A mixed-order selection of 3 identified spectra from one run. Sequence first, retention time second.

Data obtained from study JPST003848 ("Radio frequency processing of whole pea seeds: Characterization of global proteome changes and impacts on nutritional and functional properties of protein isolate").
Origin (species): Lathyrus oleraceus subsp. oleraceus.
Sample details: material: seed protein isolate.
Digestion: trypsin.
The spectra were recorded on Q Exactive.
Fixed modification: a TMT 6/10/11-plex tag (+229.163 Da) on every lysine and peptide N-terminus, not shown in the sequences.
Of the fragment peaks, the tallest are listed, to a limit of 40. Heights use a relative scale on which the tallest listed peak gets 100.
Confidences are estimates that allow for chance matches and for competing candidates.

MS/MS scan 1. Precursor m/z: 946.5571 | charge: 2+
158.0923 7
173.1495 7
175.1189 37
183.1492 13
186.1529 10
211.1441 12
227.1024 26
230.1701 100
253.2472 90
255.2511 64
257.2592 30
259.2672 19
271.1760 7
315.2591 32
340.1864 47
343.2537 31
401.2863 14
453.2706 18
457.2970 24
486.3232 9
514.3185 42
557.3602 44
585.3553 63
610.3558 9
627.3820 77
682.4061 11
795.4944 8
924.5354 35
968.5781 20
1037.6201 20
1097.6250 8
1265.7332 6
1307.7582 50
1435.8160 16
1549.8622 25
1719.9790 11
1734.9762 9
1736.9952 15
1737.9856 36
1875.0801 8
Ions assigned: 175.1189 (y1), 401.2863 (y3), 627.3820 (y5), 968.5781 (y8), 1097.6250 (y9), 1307.7582 (y11), 1435.8160 (y13), 1549.8622 (y14), 343.2537 (b1), 457.2970 (b2), 514.3185 (b3), 585.3553 (b4), 682.4061 (b5), 795.4944 (b6), 924.5354 (b7), 1037.6201 (b8), 1265.7332 (b10), 158.0923 (y1-NH3), 271.1760 (y2-NH3), 610.3558 (y5-NH3), 315.2591 (a1), 486.3232 (a3), 557.3602 (a4), 183.1492 (int. PI-CO), 211.1441 (int. PI), 227.1024 (int. EP), 340.1864 (int. PIE), 453.2706 (int. PIEL), 230.1701 (cleaved tag)
Candidates, best first:
1. INGAPIELVEPEILR 99%
Elution time: 78.2 minutes

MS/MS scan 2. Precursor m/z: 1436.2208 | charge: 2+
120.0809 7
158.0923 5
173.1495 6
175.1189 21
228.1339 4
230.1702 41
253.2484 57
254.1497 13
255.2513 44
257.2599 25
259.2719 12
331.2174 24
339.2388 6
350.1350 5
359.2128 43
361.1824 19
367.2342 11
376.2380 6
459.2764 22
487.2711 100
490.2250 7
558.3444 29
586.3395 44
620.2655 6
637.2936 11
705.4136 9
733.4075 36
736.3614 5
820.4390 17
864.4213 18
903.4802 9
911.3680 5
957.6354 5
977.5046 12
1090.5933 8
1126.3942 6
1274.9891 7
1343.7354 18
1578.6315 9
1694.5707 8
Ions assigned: 175.1189 (y1), 361.1824 (y3), 490.2250 (y4), 637.2936 (y5), 736.3614 (y6), 864.4213 (y7), 977.5046 (y8), 1090.5933 (y9), 1343.7354 (y12), 359.2128 (b1), 487.2711 (b2), 586.3395 (b3), 733.4075 (b4), 820.4390 (b5), 158.0923 (y1-NH3), 620.2655 (y5-NH3), 903.4802 (b6-H2O), 331.2174 (a1), 459.2764 (a2), 558.3444 (a3), 705.4136 (a4), 228.1339 (int. QV), 254.1497 (int. PGV), 367.2342 (int. PGVL), 120.0809 (Imm-F), 230.1702 (cleaved tag)
Candidates, best first:
1. EQVFSTYSDNQPGVLIQVFEGER 99%
Elution time: 82.2 minutes

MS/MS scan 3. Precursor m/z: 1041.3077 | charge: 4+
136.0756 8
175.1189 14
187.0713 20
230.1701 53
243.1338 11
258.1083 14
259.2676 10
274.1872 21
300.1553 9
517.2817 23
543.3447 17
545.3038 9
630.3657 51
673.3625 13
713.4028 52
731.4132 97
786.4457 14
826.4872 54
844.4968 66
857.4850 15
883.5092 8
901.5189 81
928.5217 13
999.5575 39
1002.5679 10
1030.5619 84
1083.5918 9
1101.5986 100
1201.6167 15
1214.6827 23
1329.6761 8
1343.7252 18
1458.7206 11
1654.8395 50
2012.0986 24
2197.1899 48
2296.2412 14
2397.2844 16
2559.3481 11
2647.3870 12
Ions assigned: 175.1189 (y1), 274.1872 (y2), 545.3038 (y5), 673.3625 (y6), 786.4457 (y7), 857.4850 (y8), 928.5217 (y9), 999.5575 (y10), 1201.6167 (y12), 1329.6761 (y13), 1458.7206 (y14), 1654.8395 (y16), 2012.0986 (y17), 2197.1899 (y19), 2296.2412 (y20), 2397.2844 (y21), 2647.3870 (y23), 517.2817 (b3), 630.3657 (b4), 731.4132 (b5), 844.4968 (b6), 901.5189 (b7), 1030.5619 (b8), 1101.5986 (b9), 1214.6827 (b10), 1343.7252 (b11), 713.4028 (b5-H2O), 826.4872 (b6-H2O), 883.5092 (b7-H2O), 1083.5918 (b9-H2O), 1002.5679 (a8), 187.0713 (int. GE), 243.1338 (int. LE), 258.1083 (int. EQ), 300.1553 (int. IGE), 543.3447 (int. GQK), 136.0756 (Imm-Y), 230.1701 (cleaved tag)
Candidates, best first:
1. ESALTIGEALEATSYTVGQKPVEQSDAAAIQAAEVR 99%
Elution time: 76.8 minutes